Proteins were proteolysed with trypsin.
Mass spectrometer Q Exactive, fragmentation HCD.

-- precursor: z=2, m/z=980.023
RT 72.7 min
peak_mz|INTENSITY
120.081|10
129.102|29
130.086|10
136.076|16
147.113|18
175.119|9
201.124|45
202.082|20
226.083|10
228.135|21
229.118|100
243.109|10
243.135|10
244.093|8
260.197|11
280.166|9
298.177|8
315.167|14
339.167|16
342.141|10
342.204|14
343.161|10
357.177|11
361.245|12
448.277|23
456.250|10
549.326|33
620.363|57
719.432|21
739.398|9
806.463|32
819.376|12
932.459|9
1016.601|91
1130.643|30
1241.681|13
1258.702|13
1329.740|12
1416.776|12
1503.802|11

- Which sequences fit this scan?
  * VELNSSAQNPLSVATSTIK | 99%

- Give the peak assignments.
  y1-H2O	129.102
y1-NH3	130.086
y1	147.113
a2	201.124
int NS	202.082
int LN	228.135
b2	229.118
int QN	243.109
int EL	243.135
y2	260.197
int PLS-H2O	280.166
int PLS	298.177
int LNS	315.167
int ELN-H2O	339.167
b3	342.204
int ELN	357.177
y3	361.245
y4	448.277
b4	456.250
y5	549.326
y6	620.363
y7	719.432
y8	806.463
y10	1016.601
y11	1130.643
y12-NH3	1241.681
y12	1258.702
y13	1329.740
y14	1416.776
y15	1503.802

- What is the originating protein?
  Flagellar filament outer layer protein (flaA, Q73M00), residues 81 to 99.

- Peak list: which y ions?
  y1, y2, y3, y4, y5, y6, y7, y8, y10, y11, y12, y13, y14 and y15.

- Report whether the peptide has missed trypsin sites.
  None were missed.